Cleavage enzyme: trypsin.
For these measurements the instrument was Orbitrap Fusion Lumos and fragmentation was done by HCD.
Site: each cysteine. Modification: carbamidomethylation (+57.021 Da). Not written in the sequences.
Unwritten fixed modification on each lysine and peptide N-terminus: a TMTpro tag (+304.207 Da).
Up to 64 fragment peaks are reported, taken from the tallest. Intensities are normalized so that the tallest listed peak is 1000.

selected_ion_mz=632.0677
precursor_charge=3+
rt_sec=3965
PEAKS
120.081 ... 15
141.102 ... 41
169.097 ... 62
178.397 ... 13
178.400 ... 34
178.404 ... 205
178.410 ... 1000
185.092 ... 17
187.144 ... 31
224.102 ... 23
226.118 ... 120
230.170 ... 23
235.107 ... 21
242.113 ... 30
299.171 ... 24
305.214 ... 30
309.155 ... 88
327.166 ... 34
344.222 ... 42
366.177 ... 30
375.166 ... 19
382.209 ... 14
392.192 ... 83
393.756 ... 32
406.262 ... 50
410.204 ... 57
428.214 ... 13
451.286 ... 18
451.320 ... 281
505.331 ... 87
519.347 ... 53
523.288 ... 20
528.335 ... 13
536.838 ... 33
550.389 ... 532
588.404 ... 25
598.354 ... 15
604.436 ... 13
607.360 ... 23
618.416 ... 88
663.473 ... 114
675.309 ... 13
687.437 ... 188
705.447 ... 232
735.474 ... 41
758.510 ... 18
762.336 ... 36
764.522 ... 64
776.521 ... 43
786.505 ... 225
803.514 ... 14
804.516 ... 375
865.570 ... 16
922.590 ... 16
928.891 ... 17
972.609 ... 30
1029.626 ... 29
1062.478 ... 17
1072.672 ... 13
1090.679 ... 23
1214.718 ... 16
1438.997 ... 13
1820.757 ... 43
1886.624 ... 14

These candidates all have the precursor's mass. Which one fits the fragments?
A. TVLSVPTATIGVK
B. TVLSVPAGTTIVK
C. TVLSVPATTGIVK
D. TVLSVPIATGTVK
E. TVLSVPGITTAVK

Answer: B
Matched b and y ions by option: 8 for A, 14 for B, 11 for C, 8 for D and 8 for E.

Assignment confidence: 0.99
Ion assignments: 451.320 = y1 +K | 550.389 = y2 +V | 663.473 = y3 +I | 764.522 = y4 +T | 865.570 = y5 +T | 922.590 = y6 +G | 1090.679 = y8 +PA | 406.262 = b1 +T | 505.331 = b2 +V | 618.416 = b3 +L | 705.447 = b4 +S | 804.516 = b5 +V | 972.609 = b7 +PA | 1029.626 = b8 +G | 1072.672 = y8-H2O | 536.838 = y8-H2O++ | 687.437 = b4-H2O | 786.505 = b5-H2O | 776.521 = a5 | 141.102 = PA-CO internal | 169.097 = PA internal | 226.118 = PAG internal | 327.166 = PAGT internal | 428.214 = PAGTT internal | 305.214 = tag ion